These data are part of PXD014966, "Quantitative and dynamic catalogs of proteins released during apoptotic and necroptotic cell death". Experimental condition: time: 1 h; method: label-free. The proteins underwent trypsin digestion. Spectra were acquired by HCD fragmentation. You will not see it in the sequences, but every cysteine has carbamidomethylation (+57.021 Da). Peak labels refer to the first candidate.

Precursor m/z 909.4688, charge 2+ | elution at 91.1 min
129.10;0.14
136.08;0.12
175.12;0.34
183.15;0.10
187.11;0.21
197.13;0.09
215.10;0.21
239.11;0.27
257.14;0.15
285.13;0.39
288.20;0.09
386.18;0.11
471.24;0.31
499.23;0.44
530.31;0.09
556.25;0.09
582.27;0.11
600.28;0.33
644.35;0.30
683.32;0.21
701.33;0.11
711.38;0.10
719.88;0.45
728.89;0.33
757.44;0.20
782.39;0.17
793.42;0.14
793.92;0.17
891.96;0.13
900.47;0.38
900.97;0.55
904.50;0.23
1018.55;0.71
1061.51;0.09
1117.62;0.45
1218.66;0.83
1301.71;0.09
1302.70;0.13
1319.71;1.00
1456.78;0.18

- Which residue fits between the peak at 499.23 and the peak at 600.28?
  The gap comes to 101.05. The residue that fits is threonine (T), residue mass 101.05.

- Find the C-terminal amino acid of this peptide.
  Arginine [R].

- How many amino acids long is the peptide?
  It has 15 residues.

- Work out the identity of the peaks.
  y11 (1319.71), y10 (1218.66), y8 (1018.55), prec-NH3^2 (900.97), y12-H2O^2 (719.88), y9 (1117.62), b4 (499.23), internal FH (285.13), prec-H2O^2 (900.47), y1 (175.12), y12^2 (728.89), b5 (600.28), a4 (471.24), y5 (644.35), internal HT (239.11), y7 (904.50), a2 (187.11), b6-H2O (683.32), b2 (215.10), y6 (757.44), y12 (1456.78), b7-H2O (782.39), y13-NH3^2 (793.92), internal FH-CO (257.14), y13-H2O^2 (793.42), b5-H2O (582.27), b6 (701.33), internal FHT (386.18), b9 (1061.51), y4 (530.31), y11-H2O (1301.71), y2 (288.20)

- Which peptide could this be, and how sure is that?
  DVFHTTVNFINQNLR (99%)

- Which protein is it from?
  BH3-interacting domain death agonist (BID, P55957), residues 169 to 183.